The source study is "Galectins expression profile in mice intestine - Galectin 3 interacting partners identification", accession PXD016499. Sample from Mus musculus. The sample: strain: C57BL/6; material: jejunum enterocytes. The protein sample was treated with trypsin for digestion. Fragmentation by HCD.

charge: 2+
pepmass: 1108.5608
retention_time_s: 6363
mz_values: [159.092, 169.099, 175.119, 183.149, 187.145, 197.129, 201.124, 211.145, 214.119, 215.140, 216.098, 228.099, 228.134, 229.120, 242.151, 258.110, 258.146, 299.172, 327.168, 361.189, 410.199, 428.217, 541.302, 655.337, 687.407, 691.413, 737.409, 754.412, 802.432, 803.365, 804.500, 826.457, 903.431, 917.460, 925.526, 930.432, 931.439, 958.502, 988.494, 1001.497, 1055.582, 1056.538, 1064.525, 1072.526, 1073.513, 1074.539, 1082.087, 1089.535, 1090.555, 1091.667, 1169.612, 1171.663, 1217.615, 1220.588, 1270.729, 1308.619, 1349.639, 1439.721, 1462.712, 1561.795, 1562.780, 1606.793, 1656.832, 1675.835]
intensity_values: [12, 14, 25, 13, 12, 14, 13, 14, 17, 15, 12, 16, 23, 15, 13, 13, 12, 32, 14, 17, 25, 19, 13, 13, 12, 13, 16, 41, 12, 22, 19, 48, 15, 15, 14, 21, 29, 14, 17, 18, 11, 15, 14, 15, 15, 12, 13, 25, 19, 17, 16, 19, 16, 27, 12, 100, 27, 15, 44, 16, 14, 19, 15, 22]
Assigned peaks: b3 228.099, internal AGV 228.134, internal GVT 258.146, a4 299.172, b4 327.168, b5-H2O 410.199, b5 428.217, b6 541.302, b7 655.337, y6 687.407, b8 754.412, y7 802.432, y8 917.460, y9 988.494, y10-NH3 1072.526, y10 1089.535, y11 1220.588, y12 1349.639, y13 1462.712, y14 1561.795, y15 1675.835
Putative peptide: [+42.0106]-GAGVTLNVLEMTADDLENALK (highly likely, 90%)
Chemical formula: C94H158N24O35S; Explained intensity: 36%; Backbone bonds with an ion: 13 of 20; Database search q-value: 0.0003; Residues whose order the peaks leave open: G1-G3, L16-K21